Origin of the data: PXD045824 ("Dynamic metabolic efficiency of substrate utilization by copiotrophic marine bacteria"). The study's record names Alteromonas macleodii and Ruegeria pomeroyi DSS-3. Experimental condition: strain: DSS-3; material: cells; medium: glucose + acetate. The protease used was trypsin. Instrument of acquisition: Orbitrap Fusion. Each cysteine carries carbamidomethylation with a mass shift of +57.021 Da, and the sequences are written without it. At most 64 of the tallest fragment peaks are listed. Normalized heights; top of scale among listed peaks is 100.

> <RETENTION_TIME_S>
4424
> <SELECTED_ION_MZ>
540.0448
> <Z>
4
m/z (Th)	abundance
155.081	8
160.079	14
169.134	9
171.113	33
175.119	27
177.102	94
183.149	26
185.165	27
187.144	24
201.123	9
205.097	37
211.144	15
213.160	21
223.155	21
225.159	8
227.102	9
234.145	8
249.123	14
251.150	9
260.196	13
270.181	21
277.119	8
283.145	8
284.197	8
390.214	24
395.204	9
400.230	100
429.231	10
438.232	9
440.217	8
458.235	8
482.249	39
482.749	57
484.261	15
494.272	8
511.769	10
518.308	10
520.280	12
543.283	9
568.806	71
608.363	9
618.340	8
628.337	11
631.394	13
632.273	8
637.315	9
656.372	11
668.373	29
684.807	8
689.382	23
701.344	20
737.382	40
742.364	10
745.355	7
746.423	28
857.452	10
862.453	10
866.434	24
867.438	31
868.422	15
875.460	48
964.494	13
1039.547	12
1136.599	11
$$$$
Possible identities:
1. MTENRIPLAGVIGHPISHSK: good, 90%
Mods: none
Formula: C94H157N29O27S
Calculated monoisotopic mass: 2156.1524 Da
Cleavages seen: 4 of 19
Neutral mass: 2156.150 Da
Order taken from the database: M1-I12, G13-H14, P15-I16, S17-H18, S19-K20
Assigned peaks: 177.102 y3-18(2+), 205.097 a2, 668.373 y6, 862.453 y8, 458.235 y4, 234.145 y2